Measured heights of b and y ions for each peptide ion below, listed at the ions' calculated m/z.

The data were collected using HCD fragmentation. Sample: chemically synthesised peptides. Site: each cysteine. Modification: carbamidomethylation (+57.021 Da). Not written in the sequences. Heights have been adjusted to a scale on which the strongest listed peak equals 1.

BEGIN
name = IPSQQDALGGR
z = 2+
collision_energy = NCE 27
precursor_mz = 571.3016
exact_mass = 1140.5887
Product m/z|Relative|Ion
175.119|0.02|y1
211.144|0.05|b2
289.162|0.04|y3
298.176|0.01|b3
402.246|0.03|y4
426.235|0.02|b4
466.233|0.03|y9^2
473.283|0.05|y5
514.760|1.00|y10^2
554.293|0.03|b5
588.310|0.06|y6
669.320|0.02|b6
716.369|0.10|y7
740.357|0.01|b7
844.427|0.05|y8
931.459|0.20|y9
1028.512|0.09|y10
END

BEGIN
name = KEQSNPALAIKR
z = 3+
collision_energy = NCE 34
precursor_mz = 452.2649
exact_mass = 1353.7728
Product m/z|Relative|Ion
175.119|0.55|y1
208.653|0.04|y3^2
244.171|0.17|y4^2
258.145|0.04|b2
294.143|0.16|b5^2
300.713|0.17|y5^2
303.214|0.20|y2
336.232|0.02|y6^2
342.669|0.20|b6^2
378.188|0.07|b7^2
384.758|0.30|y7^2
386.203|0.06|b3
416.298|0.34|y3
441.780|0.01|y8^2
473.235|0.05|b4
485.296|0.01|y9^2
487.335|0.93|y4
549.325|0.02|y10^2
587.278|0.85|b5
600.419|1.00|y5
613.846|0.02|y11^2
671.456|0.15|y6
755.368|0.14|b7
768.509|0.12|y7
868.452|0.02|b8
882.552|0.01|y8
969.584|0.02|y9
END

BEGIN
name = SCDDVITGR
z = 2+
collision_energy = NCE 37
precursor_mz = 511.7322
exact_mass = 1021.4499
Product m/z|Relative|Ion
175.119|0.22|y1
232.140|0.19|y2
248.070|0.45|b2
333.188|0.55|y3
363.097|0.12|b3
446.272|0.95|y4
468.216|0.01|y8^2
478.124|0.17|b4
545.341|0.78|y5
577.192|0.02|b5
660.367|0.58|y6
775.394|1.00|y7
935.425|0.03|y8
END

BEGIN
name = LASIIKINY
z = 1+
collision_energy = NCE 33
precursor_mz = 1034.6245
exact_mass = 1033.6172
Product m/z|Relative|Ion
185.128|0.14|b2
272.160|0.57|b3
296.124|0.10|y2
385.245|1.00|b4
409.208|0.04|y3
498.329|0.39|b5
537.303|0.55|y4
626.424|0.23|b6
650.387|0.17|y5
739.508|0.71|b7
763.471|0.01|y6
850.503|0.02|y7
853.551|0.18|b8
END

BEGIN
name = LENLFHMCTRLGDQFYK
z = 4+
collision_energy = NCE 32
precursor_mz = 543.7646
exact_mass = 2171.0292
Product m/z|Relative|Ion
147.113|0.28|y1
243.134|0.37|b2
310.176|0.24|y2
357.177|0.20|b3
457.245|0.04|y3
470.261|0.02|b4
519.243|0.29|y12^3
564.296|0.03|y9^2
568.266|0.34|y13^3
572.605|0.03|b14^3
585.303|0.15|y4
605.961|0.19|y14^3
643.975|0.68|y15^3
644.311|1.00|y10^2
675.982|0.05|b16^3
686.989|0.60|y16^3
709.831|0.54|y11^2
757.352|0.05|y6
778.361|0.84|y12^2
794.374|0.06|b13^2
851.895|0.63|y13^2
858.403|0.09|b14^2
870.436|0.03|y7
908.437|0.10|y14^2
1287.615|0.04|y10
1418.656|0.03|y11
END

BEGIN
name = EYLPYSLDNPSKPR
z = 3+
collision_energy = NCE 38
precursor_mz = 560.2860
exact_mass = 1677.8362
Product m/z|Relative|Ion
175.119|0.14|y1
272.172|0.61|y2
292.679|0.26|y5^2
293.113|0.69|b2
349.701|0.10|y6^2
400.267|0.15|y3
406.197|0.03|b3
407.214|0.08|y7^2
463.756|0.10|y8^2
487.299|0.25|y4
507.272|0.36|y9^2
584.352|1.00|y5
588.804|0.29|y10^2
637.330|0.35|y11^2
693.872|0.03|y12^2
698.394|0.81|y6
813.421|0.49|y7
926.505|0.22|y8
1013.537|0.72|y9
1176.601|0.29|y10
END

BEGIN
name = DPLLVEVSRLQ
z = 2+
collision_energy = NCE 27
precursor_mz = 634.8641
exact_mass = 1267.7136
Product m/z|Relative|Ion
147.076|0.08|y1
213.087|0.11|b2
260.160|0.08|y2
326.171|0.78|b3
415.740|0.01|y7^2
416.262|0.08|y3
439.255|0.56|b4
503.294|0.20|y4
505.287|0.04|b9^2
538.324|0.28|b5
577.351|0.05|y10^2
602.362|0.23|y5
667.366|0.12|b6
731.405|0.68|y6
766.435|0.05|b7
830.473|1.00|y7
853.467|0.02|b8
943.557|0.36|y8
1009.568|0.07|b9
1056.641|0.06|y9
1122.652|0.06|b10
END

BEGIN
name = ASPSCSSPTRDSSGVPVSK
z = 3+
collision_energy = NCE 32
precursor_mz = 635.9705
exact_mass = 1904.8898
Product m/z|Relative|Ion
147.113|0.11|y1
159.076|0.22|b2
234.145|0.38|y2
430.266|0.58|y4
586.356|0.02|y6
615.328|0.22|y12^2
658.844|0.20|y13^2
660.778|0.04|b13^2
673.388|0.02|y7
702.360|0.44|y14^2
760.420|0.04|y8
782.375|0.67|y15^2
825.891|1.00|y16^2
874.418|0.67|y17^2
1320.548|0.02|b13
END

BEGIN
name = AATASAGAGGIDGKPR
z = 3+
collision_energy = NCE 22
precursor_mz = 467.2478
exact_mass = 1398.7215
Product m/z|Relative|Ion
143.081|0.18|b2
244.129|0.11|b3
272.172|0.02|y2
286.661|0.02|y5^2
315.166|0.03|b4
400.225|0.05|y8^2
402.198|0.02|b5
435.743|0.03|y9^2
457.288|0.03|y4
464.254|0.35|y10^2
499.773|0.29|y11^2
543.289|1.00|y12^2
572.315|0.06|y5
578.807|0.47|y13^2
629.331|0.87|y14^2
664.849|0.06|y15^2
799.442|0.03|y8
END

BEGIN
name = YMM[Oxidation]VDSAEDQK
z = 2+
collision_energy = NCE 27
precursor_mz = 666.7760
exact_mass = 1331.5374
Product m/z|Relative|Ion
147.113|0.09|y1
275.171|0.26|y2
295.111|0.37|b2
390.198|0.17|y3
442.146|0.68|b3
519.241|0.14|y4
519.724|0.37|y9^2
541.215|0.11|b4
585.244|0.34|y10^2
590.278|0.13|y5
656.242|0.06|b5
677.310|0.39|y6
743.274|0.02|b6
792.337|1.00|y7
814.311|0.01|b7
891.405|0.96|y8
943.354|0.02|b8
1038.441|0.95|y9
1058.380|0.03|b9
1169.481|0.10|y10
END

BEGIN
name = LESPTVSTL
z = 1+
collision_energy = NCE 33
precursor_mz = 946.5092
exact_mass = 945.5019
Product m/z|Relative|Ion
233.150|0.30|y2
243.134|0.70|b2
320.182|0.11|y3
330.166|0.89|b3
427.219|0.18|b4
528.266|0.35|b5
617.350|1.00|y6
627.335|0.37|b6
704.383|0.18|y7
714.367|0.11|b7
END

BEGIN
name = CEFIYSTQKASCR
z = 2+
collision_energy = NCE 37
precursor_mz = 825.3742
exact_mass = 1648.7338
Product m/z|Relative|Ion
175.119|0.13|y1
290.081|1.00|b2
422.182|0.09|y3
437.149|0.77|b3
469.230|0.04|y8^2
493.219|0.12|y4
621.314|0.12|y5
749.372|0.09|y6
850.420|0.13|y7
937.452|0.58|y8
1100.515|0.82|y9
1213.599|0.28|y10
1360.668|0.16|y11
END

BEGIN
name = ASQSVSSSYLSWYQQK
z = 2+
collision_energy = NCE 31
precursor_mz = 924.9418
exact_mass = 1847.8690
Product m/z|Relative|Ion
147.113|0.24|y1
159.076|0.11|b2
275.171|0.22|y2
287.135|0.16|b3
374.167|0.25|b4
403.230|0.22|y3
560.267|0.07|b6
566.293|0.64|y4
752.373|0.34|y5
839.405|0.68|y6
952.489|0.33|y7
1115.552|0.21|y8
1202.584|0.30|y9
1289.616|0.34|y10
1376.648|1.00|y11
1475.717|0.21|y12
1562.749|0.15|y13
END

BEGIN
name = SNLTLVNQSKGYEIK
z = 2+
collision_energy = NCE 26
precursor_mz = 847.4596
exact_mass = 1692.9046
Product m/z|Relative|Ion
147.113|0.33|y1
202.082|0.50|b2
260.197|0.50|y2
315.166|0.33|b3
416.214|0.33|b4
529.298|0.17|b5
609.324|0.33|y5
628.366|0.33|b6
639.856|0.33|y11^2
690.380|0.50|y12^2
746.922|0.33|y13^2
824.451|0.17|y7
1066.553|1.00|y9
1165.621|1.00|y10
1278.705|0.50|y11
1379.753|0.33|y12
1434.722|0.33|b13
END